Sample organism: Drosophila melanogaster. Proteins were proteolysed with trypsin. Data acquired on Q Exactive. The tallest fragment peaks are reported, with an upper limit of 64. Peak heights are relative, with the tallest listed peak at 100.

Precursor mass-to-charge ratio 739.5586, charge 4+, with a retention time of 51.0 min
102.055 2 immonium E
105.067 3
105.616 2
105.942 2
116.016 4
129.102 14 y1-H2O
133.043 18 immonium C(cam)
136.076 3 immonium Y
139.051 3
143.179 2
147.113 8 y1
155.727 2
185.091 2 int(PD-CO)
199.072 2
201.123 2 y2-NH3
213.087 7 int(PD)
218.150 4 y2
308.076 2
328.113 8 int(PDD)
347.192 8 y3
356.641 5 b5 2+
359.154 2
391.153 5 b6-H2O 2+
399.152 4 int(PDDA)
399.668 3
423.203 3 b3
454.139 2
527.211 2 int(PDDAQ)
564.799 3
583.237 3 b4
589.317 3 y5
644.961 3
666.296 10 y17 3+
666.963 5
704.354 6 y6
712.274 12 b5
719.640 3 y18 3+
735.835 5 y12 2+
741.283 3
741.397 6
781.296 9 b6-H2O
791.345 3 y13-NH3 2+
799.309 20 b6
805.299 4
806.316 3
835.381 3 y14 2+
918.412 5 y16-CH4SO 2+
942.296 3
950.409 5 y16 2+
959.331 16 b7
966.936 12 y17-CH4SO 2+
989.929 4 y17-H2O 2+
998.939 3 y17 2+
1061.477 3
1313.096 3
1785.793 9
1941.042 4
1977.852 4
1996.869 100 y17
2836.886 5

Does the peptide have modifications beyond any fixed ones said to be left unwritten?
Yes, it has oxidation on M3, carbamidomethylation on C4, carbamidomethylation on C7 and oxidation on M16.

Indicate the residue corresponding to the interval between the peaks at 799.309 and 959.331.
A difference of 160.022 is observed; it matches cysteine (C) with carbamidomethylation, residue mass 160.031.

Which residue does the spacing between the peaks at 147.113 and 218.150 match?
Subtraction gives 71.037, which matches the residue mass of alanine (A) (71.037).

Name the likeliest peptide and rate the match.
  KFM[Oxidation]C[Carbamidomethyl]ESC[Carbamidomethyl]PDDAQYDVM[Oxidation]KNDLEEAK, firm, 99%

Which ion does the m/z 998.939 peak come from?
The annotation at m/z 998.939 is y17 2+, which stands for the last 17 residues (PDDAQYDVMKNDLEEAK), charge 2+.

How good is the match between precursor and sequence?
Error -0.9 ppm vs. calculated m/z 739.5592.

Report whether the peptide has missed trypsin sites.
Yes; the enzyme missed 2, after K1 and K17.